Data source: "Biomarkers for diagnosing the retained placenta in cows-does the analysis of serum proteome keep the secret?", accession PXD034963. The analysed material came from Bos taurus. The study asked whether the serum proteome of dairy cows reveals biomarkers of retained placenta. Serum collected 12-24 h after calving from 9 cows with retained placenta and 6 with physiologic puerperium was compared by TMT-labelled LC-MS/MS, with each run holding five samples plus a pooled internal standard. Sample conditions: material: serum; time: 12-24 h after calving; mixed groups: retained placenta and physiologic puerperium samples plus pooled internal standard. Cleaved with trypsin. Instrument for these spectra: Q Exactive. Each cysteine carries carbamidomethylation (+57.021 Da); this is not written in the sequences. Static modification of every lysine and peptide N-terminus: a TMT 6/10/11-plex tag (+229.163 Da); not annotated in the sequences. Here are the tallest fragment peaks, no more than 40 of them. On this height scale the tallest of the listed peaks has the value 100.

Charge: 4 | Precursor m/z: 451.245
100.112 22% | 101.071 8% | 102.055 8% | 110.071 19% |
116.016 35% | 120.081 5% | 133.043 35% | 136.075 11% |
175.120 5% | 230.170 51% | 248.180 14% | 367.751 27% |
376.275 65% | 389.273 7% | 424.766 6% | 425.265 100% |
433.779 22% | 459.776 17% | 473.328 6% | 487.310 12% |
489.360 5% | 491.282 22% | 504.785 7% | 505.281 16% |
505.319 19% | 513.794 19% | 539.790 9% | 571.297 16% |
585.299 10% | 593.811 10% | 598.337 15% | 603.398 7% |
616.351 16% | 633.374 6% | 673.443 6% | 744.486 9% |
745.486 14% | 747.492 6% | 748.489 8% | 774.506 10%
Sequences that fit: {"FKDCCQEK": "99%"}
Modified residues: only the fixed ones | Elemental formula: C69[13C]12H131N16[15N]3O22S2 | Bond coverage: 6 of 7 | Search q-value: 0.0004 | Order not fixed by the main ion series: F1-K2
Peak identities: 101.07: imm Q; 102.06: imm E; 120.08: imm F; 133.04: imm C(cam); 230.17: intact tag; 367.75: b2 2+; 376.28: y1; 425.27: b3 2+; 487.31: y2-H2O; 505.28: b4 2+; 505.32: y2; 585.30: b5 2+; 616.35: y3-NH3; 633.37: y3